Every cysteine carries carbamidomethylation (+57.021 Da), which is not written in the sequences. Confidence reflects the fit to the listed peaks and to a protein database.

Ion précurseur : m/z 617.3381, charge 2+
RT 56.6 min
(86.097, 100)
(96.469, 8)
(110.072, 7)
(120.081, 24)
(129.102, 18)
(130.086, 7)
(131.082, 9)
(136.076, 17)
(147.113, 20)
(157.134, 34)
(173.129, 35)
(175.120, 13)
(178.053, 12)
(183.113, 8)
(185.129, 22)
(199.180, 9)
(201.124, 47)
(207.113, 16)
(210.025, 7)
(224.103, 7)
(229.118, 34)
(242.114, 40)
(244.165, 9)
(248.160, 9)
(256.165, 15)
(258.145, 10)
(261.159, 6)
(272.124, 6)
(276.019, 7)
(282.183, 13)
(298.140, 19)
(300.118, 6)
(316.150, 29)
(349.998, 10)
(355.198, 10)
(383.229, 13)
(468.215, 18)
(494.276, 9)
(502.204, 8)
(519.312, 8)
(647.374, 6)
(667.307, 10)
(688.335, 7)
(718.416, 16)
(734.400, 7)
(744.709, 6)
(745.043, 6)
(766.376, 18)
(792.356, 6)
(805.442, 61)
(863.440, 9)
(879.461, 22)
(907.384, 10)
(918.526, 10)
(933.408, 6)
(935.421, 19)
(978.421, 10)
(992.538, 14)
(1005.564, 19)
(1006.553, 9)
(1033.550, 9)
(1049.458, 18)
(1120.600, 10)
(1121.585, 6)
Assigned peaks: Imm-L/I = 86.097, y8 = 805.442, a2 = 201.124, b2 = 229.118, b3 = 316.150, y1 = 147.113, y10 = 1005.564, b3-H2O = 298.140, y1-H2O = 129.102, y7 = 718.416, y9 = 918.526, y2 = 248.160, y10-H2O²⁺ = 494.276, y5 = 519.312, y1-NH3 = 130.086, y6 = 647.374
Candidates, best first:
1. LDSLSAQSALTK (confidence 0.99)
Formula: C52H92N14O20 | Error: +0.3 ppm | Explained intensity: 41% | Cleavages seen: 8 of 11 | From protein: Succinate--CoA ligase [ADP/GDP-forming] subunit alpha, mitochondrial (WBGene00114227, A0A2A6BIK7) | Organism: Pristionchus pacificus | Neutral mass: 1232.662 Da

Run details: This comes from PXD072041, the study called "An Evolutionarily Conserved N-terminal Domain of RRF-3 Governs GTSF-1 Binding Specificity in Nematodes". Organisms in this study: Caenorhabditis briggsae and Pristionchus pacificus. Sample details: material: whole animals (gravid adults); genotype: wild type; treatment: IgG control (rabbit IgG); time: adult; extract: immunoprecipitation. Cleavage enzyme: trypsin. Acquisition details: instrument Q Exactive Plus, fragmentation HCD.